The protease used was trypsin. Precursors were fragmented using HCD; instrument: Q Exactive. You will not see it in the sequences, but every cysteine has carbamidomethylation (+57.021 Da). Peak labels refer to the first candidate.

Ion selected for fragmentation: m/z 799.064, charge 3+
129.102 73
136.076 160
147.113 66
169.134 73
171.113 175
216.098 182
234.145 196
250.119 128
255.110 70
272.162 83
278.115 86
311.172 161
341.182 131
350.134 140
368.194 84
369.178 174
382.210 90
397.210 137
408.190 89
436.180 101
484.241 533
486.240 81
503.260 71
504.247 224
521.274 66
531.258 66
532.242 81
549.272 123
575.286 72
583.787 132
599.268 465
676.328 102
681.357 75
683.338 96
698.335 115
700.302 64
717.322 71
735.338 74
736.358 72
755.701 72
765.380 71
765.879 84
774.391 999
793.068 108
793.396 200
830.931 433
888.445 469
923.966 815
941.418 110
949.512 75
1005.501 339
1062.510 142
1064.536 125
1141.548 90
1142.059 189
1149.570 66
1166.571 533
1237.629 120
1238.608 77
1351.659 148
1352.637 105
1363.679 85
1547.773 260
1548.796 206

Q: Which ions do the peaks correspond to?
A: y1+ 147.113 | y2+ 234.145 | y3+ 397.210 | y4+ 484.241 | y5+ 599.268 | y6+ 698.335 | y8+ 941.418 | y10+ 1166.571 | y10++ 583.787 | y12+ 1351.659 | y12++ 676.328 | y14+ 1547.773 | y14++ 774.391 | y15++ 830.931 | y16++ 888.445 | y17++ 923.966 | y18++ 1005.501 | y19++ 1062.510 | y21++ 1141.548 | b2+ 171.113 | b3+ 272.162 | b5+ 549.272 | b7+ 735.338 | y1-H2O+ 129.102 | y14-H2O++ 765.380 | y14-NH3++ 765.879 | b4-H2O+ 368.194 | b4-NH3+ 369.178 | b5-H2O+ 531.258 | b5-NH3+ 532.242 | b7-H2O+ 717.322 | a5+ 521.274 | p-H2O+++ 793.068 | p-NH3+++ 793.396 | internal TN 216.098 | internal NY-CO 250.119 | internal NY 278.115 | internal PVN 311.172 | internal YAD 350.134 | internal PVNA 382.210 | internal GTNY 436.180 | internal PKNEVN(+0.98) 683.338 | immonium Y 136.076 | y21++ isotope 1142.059

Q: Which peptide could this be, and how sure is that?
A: IGTNYADLPVNAPKNEVN(+0.98)SYSK
Confidence: 0.99

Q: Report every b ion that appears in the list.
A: b2, b3, b5 and b7.

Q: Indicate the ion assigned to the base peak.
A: Ion y14++ is the peak at m/z 774.391: the last 14 residues (PVNAPKNEVNSYSK), charge 2+.

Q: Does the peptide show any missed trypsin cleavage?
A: The enzyme failed to cut after K14, giving a count of 1.